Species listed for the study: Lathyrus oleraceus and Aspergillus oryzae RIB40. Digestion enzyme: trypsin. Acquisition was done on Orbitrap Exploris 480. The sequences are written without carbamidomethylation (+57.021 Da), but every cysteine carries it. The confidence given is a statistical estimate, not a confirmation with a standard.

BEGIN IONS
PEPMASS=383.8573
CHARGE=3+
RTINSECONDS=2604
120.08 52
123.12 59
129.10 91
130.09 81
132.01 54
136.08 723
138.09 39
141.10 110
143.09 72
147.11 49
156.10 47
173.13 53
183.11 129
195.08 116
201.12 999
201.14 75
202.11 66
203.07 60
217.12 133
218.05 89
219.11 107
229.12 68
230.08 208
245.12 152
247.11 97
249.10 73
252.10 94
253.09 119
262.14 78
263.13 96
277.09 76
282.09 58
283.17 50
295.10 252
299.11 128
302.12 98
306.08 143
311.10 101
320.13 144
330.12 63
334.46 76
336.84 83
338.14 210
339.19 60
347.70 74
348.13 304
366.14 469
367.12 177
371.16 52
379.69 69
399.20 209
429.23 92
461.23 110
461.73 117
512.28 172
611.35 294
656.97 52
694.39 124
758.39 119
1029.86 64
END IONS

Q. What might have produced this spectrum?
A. DLYM[Oxidation]VIHDK
Assignment confidence: 99%

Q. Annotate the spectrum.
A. 129.10 y1-H2O, 130.09 y1-NH3, 136.08 imm(Y), 147.11 y1, 201.12 a2, 229.12 b2, 245.12 y2-NH3, 262.14 y2, 347.70 y6-CH4SO 2+, 379.69 y6 2+, 399.20 y3, 429.23 y7-CH4SO 2+, 461.23 y7 2+, 461.73 y7 2+ iso1, 512.28 y4, 611.35 y5, 694.39 y6-CH4SO, 758.39 y6

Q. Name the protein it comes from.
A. DNA, SC003 (AO090003000270, Q2ULU0, Aspergillus oryzae), residues 20 to 28.